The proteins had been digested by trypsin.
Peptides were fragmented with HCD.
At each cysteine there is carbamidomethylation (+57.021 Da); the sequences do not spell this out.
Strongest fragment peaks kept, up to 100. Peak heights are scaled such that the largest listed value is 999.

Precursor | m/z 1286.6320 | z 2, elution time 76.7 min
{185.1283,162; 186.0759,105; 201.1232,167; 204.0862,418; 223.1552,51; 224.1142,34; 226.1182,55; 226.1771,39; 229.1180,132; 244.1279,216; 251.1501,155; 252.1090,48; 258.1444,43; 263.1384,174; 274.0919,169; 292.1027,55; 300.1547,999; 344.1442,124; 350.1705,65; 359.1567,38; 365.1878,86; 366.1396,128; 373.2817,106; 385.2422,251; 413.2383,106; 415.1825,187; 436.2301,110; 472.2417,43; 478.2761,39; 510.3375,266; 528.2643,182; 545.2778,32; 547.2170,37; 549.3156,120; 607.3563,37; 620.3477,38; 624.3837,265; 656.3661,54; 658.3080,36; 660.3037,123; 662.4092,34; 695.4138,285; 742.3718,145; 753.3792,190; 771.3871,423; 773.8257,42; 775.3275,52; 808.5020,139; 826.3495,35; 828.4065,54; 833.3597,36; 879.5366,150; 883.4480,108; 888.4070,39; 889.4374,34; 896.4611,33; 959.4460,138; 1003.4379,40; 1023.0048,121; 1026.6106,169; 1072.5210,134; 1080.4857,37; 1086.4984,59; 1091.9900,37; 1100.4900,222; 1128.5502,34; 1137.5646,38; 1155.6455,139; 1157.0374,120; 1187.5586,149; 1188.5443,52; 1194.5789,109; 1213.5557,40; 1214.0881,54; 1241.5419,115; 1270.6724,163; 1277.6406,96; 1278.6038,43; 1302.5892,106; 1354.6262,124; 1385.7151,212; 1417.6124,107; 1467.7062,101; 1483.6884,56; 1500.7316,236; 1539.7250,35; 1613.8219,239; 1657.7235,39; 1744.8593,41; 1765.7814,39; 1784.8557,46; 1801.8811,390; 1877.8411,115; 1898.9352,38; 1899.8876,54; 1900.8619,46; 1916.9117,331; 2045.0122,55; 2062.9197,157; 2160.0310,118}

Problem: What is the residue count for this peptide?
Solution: 23 amino acid residues.

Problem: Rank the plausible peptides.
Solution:
#1 LADIDKDGMLDDDEFALANHLIK, probability 0.99

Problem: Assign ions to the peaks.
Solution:
185.13	b2
201.12	internal-DI-CO
223.16	internal-HL-CO
224.11	internal-NH-CO
229.12	internal-DI
244.13	internal-DK
251.15	internal-HL
252.11	internal-NH
300.15	b3
344.14	internal-DID
359.16	internal-DKD
373.28	y3
385.24	a4
413.24	b4
415.18	internal-ADID
436.23	internal-LANH
472.24	internal-DIDK
478.28	internal-NHLI
510.34	y4
528.26	b5
607.36	y5-NH3
624.38	y5
656.37	b6
695.41	y6
753.38	b7-H2O
771.39	b7
773.83	b14++
808.50	y7
828.41	b8
879.54	y8
959.45	b9
1023.00	y18++
1026.61	y9
1072.52	b10
1091.99	b20-NH3++
1100.49	b20++
1128.55	y20-NH3++
1155.65	y10
1157.04	b21++
1187.56	b11
1194.58	y21++
1270.67	y11
1277.64	precursor-H2O++
1302.59	b12
1385.72	y12
1417.61	b13
1483.69	y13-NH3
1500.73	y13
1613.82	y14
1744.86	y15
1784.86	y16-NH3
1801.88	y16
1877.84	b17
1899.89	y17-NH3
1916.91	y17
2045.01	y18
2062.92	b19
2160.03	y19

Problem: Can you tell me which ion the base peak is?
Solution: It is b3 at m/z 300.1547: the first 3 residues (LAD), charge 1+.

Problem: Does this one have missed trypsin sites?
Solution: The count is 1, after K6.